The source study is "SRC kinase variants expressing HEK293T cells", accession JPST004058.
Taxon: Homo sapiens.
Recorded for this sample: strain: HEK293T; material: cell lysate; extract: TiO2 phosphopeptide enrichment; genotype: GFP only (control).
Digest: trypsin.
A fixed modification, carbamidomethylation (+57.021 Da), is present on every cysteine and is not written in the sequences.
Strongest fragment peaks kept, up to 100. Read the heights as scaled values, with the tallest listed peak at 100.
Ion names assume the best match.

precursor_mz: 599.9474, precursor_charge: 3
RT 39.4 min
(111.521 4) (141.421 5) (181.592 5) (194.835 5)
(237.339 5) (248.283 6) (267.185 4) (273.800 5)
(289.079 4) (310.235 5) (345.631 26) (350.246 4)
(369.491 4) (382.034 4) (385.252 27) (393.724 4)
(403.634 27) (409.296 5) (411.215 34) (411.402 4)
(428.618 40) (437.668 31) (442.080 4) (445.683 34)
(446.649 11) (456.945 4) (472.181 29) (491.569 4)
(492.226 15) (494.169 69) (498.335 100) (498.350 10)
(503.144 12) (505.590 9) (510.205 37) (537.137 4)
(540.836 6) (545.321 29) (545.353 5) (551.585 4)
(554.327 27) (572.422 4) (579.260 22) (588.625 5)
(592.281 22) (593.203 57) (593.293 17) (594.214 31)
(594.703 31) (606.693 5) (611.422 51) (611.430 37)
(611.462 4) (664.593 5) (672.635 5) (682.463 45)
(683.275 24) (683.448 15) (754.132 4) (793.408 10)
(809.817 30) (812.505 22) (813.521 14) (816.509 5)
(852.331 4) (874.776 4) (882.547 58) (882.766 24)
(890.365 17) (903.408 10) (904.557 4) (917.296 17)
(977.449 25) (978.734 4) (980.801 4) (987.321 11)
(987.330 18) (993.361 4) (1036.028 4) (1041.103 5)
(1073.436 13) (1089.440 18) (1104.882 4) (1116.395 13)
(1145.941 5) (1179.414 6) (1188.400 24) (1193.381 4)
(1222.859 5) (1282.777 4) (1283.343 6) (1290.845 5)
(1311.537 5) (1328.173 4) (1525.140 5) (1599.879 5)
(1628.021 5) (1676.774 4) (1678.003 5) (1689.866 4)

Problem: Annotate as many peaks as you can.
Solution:
y3	385.252
y4	498.335
y5	611.422
y6	682.463
y8	882.547
y10^2	554.327
b8	987.330
b8^2	494.169
b9	1116.395
b10^2	594.214
y10-H2O^2	545.321
b5-H3PO4	593.203
b6-H3PO4^2	345.631
b10-H3PO4	1089.440

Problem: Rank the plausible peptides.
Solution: ARS[+79.9663]ES[+79.9663]PQAEALLLPR (prob. 99%)